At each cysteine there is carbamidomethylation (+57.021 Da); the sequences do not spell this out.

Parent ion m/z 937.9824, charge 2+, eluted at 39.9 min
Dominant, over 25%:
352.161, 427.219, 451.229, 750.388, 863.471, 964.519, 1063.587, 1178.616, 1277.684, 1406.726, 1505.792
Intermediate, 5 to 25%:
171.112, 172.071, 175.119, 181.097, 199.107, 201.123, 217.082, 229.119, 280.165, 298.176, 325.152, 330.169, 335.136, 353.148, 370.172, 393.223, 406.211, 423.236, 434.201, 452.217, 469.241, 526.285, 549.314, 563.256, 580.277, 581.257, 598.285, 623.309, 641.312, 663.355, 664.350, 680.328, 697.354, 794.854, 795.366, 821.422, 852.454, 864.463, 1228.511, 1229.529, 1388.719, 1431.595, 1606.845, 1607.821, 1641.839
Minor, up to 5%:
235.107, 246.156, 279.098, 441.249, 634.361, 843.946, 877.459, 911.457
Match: GNPTVEVDVTLSNGVFAR
Confidence in the match: 0.99
Modified residues: none
Molecular formula: C81H131N23O28
Intensity explained: 83%
Observed mass: 1873.950 Da
Annotated peaks: 171.112 -> int. PT-CO, 172.071 -> b2, 175.119 -> y1, 181.097 -> int. PT-H2O, 199.107 -> int. PT, 201.123 -> int. TV, 229.119 -> int. VE, 246.156 -> y2, 280.165 -> int. PTV-H2O, 298.176 -> int. PTV, 330.169 -> int. TVE, 352.161 -> b4-H2O, 353.148 -> b4-NH3, 370.172 -> b4, 393.223 -> y3, 427.219 -> int. PTVE, 451.229 -> b5-H2O, 452.217 -> b5-NH3, 469.241 -> b5, 526.285 -> int. PTVEV, 549.314 -> y5, 580.277 -> b6-H2O, 581.257 -> b6-NH3, 598.285 -> b6, 641.312 -> int. PTVEVD, 663.355 -> y6, 680.328 -> b7-NH3, 697.354 -> b7, 750.388 -> y7, 843.946 -> y16-NH3^2+, 852.454 -> y16^2+, 863.471 -> y8, 964.519 -> y9, 1063.587 -> y10, 1178.616 -> y11, 1277.684 -> y12, 1388.719 -> y13-H2O, 1406.726 -> y13, 1505.792 -> y14, 1606.845 -> y15

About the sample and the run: The sample was obtained from Nicotiana benthamiana. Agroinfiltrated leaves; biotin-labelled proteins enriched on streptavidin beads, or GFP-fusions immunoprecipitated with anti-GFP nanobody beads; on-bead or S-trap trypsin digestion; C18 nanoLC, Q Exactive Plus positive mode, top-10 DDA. The sample: material: leaf; treatment: biotin labelling; time: 2 h; extract: streptavidin enrichment of biotinylated proteins. Proteolysis was carried out with trypsin. The technique used to fragment the peptides was HCD.